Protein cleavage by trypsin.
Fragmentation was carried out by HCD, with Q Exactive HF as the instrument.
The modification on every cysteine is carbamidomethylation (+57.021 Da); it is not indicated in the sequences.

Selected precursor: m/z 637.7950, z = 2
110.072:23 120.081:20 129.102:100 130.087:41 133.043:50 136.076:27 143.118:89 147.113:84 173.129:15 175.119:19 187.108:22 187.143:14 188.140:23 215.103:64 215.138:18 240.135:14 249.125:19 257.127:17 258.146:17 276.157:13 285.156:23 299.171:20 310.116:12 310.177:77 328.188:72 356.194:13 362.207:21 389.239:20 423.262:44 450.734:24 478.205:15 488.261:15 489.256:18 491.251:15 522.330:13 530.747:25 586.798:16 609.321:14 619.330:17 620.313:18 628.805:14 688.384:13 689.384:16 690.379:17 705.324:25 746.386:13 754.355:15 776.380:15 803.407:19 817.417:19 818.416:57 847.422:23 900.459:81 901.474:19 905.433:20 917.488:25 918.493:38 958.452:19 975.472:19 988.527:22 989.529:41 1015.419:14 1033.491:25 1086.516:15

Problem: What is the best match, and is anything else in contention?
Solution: VDCPGHADYIK (prob. 0.99)

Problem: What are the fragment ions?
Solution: 147.113 [y1], 423.262 [y3], 609.321 [y5], 746.386 [y6], 803.407 [y7], 900.459 [y8], 450.734 [y8++], 530.747 [y9++], 215.103 [b2], 129.102 [y1-H2O], 130.087 [y1-NH3], 187.108 [a2], 478.205 [internal PGHAD], 110.072 [H immonium], 133.043 [C(cam) immonium], 136.076 [Y immonium]

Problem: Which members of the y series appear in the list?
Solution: y1, y3, y5, y6, y7, y8 and y9.

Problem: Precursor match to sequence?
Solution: Theory gives m/z 637.7953; the error is then -0.5 ppm.